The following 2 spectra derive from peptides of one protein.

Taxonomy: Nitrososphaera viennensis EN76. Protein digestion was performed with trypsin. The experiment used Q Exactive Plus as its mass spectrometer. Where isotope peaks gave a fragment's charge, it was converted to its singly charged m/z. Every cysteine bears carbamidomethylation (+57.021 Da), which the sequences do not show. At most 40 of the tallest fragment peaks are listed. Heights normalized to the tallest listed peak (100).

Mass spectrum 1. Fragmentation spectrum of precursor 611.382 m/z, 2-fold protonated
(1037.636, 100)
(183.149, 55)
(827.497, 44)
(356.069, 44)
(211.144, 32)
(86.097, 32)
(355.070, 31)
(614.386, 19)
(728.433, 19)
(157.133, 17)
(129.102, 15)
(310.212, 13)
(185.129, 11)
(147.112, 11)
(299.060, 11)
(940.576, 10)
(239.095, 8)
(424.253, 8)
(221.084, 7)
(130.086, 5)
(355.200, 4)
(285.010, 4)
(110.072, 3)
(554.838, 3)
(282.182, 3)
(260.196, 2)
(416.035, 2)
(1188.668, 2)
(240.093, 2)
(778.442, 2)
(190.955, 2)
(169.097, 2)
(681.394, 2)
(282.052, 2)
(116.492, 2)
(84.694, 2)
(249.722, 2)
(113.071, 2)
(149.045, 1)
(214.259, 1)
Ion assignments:
* 147.112 = y_1 +K
* 260.196 = y_2 +I
* 614.386 = y_5 +PEK
* 728.433 = y_6 +N
* 827.497 = y_7 +V
* 940.576 = y_8 +I
* 1037.636 = y_9 +P
* 554.838 = y_10²⁺ +A
* 185.129 = b_2 +LA
* 282.182 = b_3 +P
* 129.102 = y_1-H2O
* 130.086 = y_1-NH3
* 157.133 = a_2
* 169.097 = internal AP
* 183.149 = internal PI-CO
* 211.144 = internal PI
* 310.212 = internal PIV
* 355.200 = internal PEK
* 424.253 = internal PIVN
* 86.097 = imm. L/I
Candidate sequences:
- LAPIVNPEKIK (very strong)

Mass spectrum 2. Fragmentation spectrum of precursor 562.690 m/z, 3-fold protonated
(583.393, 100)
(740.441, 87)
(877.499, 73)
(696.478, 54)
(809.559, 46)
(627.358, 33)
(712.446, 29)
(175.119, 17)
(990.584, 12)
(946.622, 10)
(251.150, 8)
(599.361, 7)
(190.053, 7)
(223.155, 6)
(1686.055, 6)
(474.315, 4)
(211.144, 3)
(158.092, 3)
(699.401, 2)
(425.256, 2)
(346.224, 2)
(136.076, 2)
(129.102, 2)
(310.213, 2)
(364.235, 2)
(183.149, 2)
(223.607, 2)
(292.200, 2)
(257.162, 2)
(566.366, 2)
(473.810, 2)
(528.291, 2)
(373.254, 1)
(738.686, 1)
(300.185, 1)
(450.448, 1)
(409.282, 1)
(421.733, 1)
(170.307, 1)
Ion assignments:
* 175.119 = y_1 +R
* 373.254 = y_3 +VV
* 583.393 = y_5 +PL
* 292.200 = y_5²⁺
* 696.478 = y_6 +I
* 809.559 = y_7 +I
* 946.622 = y_8 +H
* 473.810 = y_8²⁺
* 528.291 = b_6
* 627.358 = b_7 +V
* 740.441 = b_8 +I
* 877.499 = b_9 +H
* 990.584 = b_10 +I
* 158.092 = y_1-NH3
* 257.162 = y_2-NH3
* 566.366 = y_5-NH3
* 599.361 = a_7
* 712.446 = a_8
* 1686.055 = precursor
* 183.149 = internal IP-CO
* 211.144 = internal IP
* 223.155 = internal IH-CO
* 251.150 = internal IH
* 310.213 = internal PLV
* 364.235 = internal IHI
* 409.282 = internal PLVV
Candidate sequences:
- IRGGSGVIHIIPLVVR (very strong)

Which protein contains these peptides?
Thaumarchaeal output domain-containing protein (NVIE_018120, A0A060HRD0).

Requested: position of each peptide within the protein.
IRGGSGVIHIIPLVVR (213-228), LAPIVNPEKIK (276-286).

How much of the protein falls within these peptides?
Covered: 27 of 310 residues = 9%.